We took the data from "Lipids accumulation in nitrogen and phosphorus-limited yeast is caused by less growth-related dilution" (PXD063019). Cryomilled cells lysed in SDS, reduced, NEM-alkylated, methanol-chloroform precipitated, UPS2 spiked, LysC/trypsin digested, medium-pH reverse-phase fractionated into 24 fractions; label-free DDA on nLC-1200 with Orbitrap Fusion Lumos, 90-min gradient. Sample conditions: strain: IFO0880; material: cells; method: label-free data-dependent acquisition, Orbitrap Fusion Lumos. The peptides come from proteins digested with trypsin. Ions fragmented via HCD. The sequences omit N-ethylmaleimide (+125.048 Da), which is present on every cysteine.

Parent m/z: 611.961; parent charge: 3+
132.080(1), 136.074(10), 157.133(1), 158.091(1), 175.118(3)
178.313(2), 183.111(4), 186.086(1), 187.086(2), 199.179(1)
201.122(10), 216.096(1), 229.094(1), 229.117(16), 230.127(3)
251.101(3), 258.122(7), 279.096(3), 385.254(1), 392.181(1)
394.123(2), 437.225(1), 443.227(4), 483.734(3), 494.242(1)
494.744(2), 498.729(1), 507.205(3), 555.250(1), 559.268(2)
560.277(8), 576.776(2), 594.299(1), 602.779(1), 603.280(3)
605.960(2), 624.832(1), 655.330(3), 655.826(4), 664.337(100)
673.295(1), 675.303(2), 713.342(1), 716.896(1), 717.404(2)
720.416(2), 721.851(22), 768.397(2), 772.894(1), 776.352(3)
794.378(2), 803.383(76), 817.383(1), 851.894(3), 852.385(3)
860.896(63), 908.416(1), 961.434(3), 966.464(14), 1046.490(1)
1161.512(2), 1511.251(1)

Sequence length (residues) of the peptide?
It contains 16 residues.

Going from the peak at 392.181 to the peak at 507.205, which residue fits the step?
Spacing 115.024 -> aspartate (D), residue mass 115.027.

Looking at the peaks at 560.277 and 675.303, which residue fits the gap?
The step is 115.026; aspartate (D) has residue mass 115.027 and matches it.

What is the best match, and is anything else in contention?
IDYDPLRGQTDGQAER
ID confidence: 99%
Other candidates: none found

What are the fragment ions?
y1 175.118
y5 560.277
y6 675.303
y7 776.352
y9 961.434
y10++ 559.268
y12++ 664.337
y13++ 721.851
y14++ 803.383
y15++ 860.896
b2 229.117
b3 392.181
b4 507.205
b7++ 437.225
y1-NH3 158.091
y12-H2O++ 655.330
y12-NH3++ 655.826
y13-NH3++ 713.342
y14-H2O++ 794.378
y15-H2O++ 851.894
y15-NH3++ 852.385
a2 201.122
precursor-H2O+++ 605.960
internal GQ 186.086
internal DY-CO 251.101
internal DY 279.096
internal DYD 394.123
Y immonium 136.074

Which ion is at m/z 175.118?
m/z 175.118: y1, the last residue (R), charge 1+.

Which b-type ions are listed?
b2, b3, b4 and b7.